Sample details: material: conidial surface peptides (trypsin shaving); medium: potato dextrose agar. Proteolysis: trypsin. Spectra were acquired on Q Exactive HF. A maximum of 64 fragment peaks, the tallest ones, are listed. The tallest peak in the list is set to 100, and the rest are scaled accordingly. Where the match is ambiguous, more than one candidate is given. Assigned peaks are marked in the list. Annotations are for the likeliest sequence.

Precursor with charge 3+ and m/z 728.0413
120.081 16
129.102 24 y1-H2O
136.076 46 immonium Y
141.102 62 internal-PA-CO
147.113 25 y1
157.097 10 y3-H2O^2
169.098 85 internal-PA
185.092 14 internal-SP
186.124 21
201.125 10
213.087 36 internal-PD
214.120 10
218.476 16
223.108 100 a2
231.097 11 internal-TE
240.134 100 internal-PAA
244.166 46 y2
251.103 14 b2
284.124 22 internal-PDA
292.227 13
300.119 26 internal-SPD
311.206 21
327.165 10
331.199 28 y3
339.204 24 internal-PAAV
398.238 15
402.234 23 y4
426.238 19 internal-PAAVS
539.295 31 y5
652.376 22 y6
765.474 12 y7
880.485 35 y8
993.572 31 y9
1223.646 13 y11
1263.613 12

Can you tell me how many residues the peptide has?
Residue count: 21.

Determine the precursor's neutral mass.
Computed: 2181.102 Da. Method: (m/z − 1.00728) × 3.

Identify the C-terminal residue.
Residue: lysine (K).

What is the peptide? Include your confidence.
SYPAAVSPDATELDLLHASPK 0.99

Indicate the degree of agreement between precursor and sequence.
Error +3.1 ppm vs. calculated m/z 728.0391.

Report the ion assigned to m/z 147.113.
m/z 147.113 is due to y1, that is, the last residue (K), charge 1+.

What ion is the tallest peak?
The identity of the m/z 223.108 peak is a2: the first 2 residues (SY), charge 1+, minus CO.